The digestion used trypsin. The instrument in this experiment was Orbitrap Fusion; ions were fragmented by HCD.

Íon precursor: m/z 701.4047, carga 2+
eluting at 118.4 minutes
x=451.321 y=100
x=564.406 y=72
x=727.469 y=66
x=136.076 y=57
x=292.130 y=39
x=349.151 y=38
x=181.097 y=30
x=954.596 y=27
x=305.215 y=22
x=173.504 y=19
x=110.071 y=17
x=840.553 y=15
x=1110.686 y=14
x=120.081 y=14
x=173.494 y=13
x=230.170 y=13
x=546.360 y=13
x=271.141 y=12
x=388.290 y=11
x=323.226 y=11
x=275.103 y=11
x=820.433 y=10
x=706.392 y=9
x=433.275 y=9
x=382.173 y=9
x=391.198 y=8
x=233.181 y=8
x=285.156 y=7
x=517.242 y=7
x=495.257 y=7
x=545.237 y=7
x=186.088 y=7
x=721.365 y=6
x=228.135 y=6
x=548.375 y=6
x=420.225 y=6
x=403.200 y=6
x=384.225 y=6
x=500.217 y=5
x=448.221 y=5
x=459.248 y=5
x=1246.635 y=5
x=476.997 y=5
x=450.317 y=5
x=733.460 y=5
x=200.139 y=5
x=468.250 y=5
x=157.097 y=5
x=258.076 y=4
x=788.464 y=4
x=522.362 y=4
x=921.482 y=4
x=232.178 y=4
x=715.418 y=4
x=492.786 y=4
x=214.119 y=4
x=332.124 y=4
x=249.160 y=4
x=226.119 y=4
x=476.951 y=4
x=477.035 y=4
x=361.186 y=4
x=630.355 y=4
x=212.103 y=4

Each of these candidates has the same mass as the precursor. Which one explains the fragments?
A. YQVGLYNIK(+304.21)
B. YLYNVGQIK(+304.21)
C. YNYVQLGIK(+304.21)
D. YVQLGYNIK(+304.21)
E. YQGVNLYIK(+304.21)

Select E (YQGVNLYIK(+304.21)). b and y ions matched in the spectrum: 7 for A, 2 for B, 2 for C, 3 for D and 9 for E.

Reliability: confident
Fragment annotation:
mz,ion
136.076,imm(Y)
157.097,int(GV)
186.088,int(QG)
200.139,int(NL-CO)
214.119,int(VN)
228.135,int(NL)
271.141,int(GVN)
275.103,b(2)-NH3
285.156,int(QGV)
292.130,b(2)
305.215,tag ion
332.124,b(3)-NH3
349.151,b(3)
384.225,int(GVNL)
391.198,int(NLY)
420.225,a(4)
448.221,b(4)
451.321,y(1)
545.237,b(5)-NH3
564.406,y(2)
727.469,y(3)
840.553,y(4)
954.596,y(5)
1110.686,y(7)